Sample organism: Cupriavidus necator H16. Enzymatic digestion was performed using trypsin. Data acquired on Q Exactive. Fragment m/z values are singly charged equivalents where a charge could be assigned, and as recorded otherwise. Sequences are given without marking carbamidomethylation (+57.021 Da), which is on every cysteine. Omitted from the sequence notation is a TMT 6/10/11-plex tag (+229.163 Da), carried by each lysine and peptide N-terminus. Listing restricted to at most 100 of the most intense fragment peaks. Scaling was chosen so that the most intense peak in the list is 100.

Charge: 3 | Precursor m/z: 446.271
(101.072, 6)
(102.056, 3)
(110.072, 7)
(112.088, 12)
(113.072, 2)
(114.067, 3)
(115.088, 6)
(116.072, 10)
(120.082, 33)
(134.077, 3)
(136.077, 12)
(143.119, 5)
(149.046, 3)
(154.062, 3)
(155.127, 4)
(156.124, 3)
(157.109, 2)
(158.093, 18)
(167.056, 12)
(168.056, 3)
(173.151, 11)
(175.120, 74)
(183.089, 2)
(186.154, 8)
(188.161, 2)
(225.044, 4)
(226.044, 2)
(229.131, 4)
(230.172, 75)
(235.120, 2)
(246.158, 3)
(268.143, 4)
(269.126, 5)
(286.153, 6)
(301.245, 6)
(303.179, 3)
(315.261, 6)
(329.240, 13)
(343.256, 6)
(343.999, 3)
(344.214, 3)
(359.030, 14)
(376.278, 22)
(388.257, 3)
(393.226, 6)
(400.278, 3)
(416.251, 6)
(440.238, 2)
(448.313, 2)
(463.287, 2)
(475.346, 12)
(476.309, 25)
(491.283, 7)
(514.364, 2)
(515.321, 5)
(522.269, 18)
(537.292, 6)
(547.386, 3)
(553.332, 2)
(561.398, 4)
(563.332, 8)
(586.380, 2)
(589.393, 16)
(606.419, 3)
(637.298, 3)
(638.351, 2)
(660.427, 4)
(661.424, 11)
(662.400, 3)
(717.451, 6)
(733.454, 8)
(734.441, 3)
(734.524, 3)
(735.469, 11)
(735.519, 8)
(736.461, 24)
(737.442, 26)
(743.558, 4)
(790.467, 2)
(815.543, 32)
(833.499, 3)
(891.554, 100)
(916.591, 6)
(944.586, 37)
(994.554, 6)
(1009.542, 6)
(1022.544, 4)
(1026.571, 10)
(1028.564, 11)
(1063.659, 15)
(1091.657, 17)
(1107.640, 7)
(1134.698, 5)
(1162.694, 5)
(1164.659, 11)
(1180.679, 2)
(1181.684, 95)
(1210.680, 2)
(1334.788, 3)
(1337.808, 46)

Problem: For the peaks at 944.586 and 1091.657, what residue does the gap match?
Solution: The observed gap, 147.071, agrees with the residue mass of phenylalanine (F), 147.068.

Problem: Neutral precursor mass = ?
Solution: The value is 1335.791 Da, the product of (m/z − 1.00728) and 3.

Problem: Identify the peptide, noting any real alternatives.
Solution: LKDEFAR, very strong, 99%

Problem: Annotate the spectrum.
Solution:
* 102.056 = imm(E)
* 112.088 = imm(R-NH3)
* 120.082 = imm(F)
* 157.109 = y1-H2O
* 158.093 = y1-NH3
* 175.120 = y1
* 229.131 = y2-NH3
* 230.172 = intact tag
* 246.158 = y2
* 315.261 = a1
* 343.256 = b1
* 393.226 = y3
* 522.269 = y4
* 637.298 = y5
* 815.543 = b3
* 916.591 = a4
* 944.586 = b4
* 994.554 = y6
* 1063.659 = a5
* 1091.657 = b5
* 1134.698 = a6
* 1162.694 = b6

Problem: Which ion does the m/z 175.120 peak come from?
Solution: Peak at m/z 175.120, assigned y1: the last residue (R), charge 1+.

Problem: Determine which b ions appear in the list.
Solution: b1, b3, b4, b5 and b6.